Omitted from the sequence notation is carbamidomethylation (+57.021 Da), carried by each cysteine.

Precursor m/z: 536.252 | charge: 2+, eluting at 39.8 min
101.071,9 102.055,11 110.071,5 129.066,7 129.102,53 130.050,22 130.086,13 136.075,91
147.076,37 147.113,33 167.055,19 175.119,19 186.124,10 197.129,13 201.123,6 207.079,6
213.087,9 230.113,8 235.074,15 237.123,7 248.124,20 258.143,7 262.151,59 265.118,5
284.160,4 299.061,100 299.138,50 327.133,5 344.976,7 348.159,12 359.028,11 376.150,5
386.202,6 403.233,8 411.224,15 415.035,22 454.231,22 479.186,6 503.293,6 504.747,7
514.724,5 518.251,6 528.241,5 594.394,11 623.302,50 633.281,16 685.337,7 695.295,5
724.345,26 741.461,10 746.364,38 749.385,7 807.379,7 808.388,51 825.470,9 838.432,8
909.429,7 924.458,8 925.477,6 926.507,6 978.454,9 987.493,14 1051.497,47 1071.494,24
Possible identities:
1. M[+15.9949]SLTPDYTK [confident, 99%]
Chemical formula: C46H74N10O17S; Calculated mass: 1070.4954 Da; Share of listed intensity explained: 31%; Residues whose order the peaks leave open: P5-D6, Y7-T8
Explained peaks:
* 129.102 = y1-H2O+
* 130.086 = y1-NH3+
* 136.075 = immonium Y
* 147.113 = y1+
* 207.079 = a2+
* 235.074 = b2+
* 284.160 = b3-CH4SO+
* 348.159 = b3+
* 376.150 = int PDY
* 411.224 = y3+
* 623.302 = y5+
* 724.345 = y6+
* 924.458 = y8+
* 1071.494 = parent+

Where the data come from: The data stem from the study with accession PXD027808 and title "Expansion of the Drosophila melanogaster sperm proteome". The sample was taken from Drosophila melanogaster. Experimental condition: strain: w1118; material: sperm from seminal vesicles; time: 7 days old; medium: cornmeal medium. The protease used was trypsin. The data come from Q Exactive.